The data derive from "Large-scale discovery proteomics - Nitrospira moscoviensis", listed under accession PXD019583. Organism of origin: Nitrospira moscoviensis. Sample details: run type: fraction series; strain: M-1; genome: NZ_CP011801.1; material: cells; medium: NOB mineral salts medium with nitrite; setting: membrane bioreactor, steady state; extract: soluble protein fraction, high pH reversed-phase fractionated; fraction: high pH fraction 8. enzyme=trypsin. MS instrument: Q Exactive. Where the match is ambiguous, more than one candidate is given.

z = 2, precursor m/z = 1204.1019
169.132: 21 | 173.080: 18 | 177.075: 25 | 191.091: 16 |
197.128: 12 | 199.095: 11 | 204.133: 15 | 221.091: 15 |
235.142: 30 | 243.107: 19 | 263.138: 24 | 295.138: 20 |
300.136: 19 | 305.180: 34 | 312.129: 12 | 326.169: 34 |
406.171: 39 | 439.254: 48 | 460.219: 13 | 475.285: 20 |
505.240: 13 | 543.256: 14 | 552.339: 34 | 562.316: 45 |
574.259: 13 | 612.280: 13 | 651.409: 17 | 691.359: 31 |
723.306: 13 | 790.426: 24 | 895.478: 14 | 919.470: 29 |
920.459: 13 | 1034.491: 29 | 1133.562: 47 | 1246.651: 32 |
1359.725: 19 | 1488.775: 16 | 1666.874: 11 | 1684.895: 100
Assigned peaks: int. PV-CO = 169.13, int. PV = 197.13, y2 = 204.13, int. YG = 221.09, a2 = 235.14, int. GGQ = 243.11, b2 = 263.14, y3 = 305.18, int. PVE = 326.17, int. YGGQ = 406.17, int. PVEL = 439.25, y5 = 475.29, b5 = 505.24, int. PVELI = 552.34, y6 = 562.32, b6-H2O = 574.26, int. PVELIV = 651.41, y7 = 691.36, b7 = 723.31, y8 = 790.43, y9 = 919.47, y10 = 1034.49, y11 = 1133.56, y12 = 1246.65, y13 = 1359.73, y14 = 1488.78, y16-H2O = 1666.87, y16 = 1684.90
Best hit: VYGGQSMPVELIVDEVESGLTGK (confident, 99%)
PTMs: none | Molecular formula: C105H171N25O37S | Bonds covered: 15 of 22 | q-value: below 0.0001 | Protein match: Pyruvate:ferredoxin oxidoreductase alpha subunit (forA, A0A0K2G835) | Position in protein: 395-417 | Neutral mass: 2406.189 Da | Residues the ladder does not order: V1-Y2, G3-Q5, S6-M7, P8-V9, G19-L20, G22-K23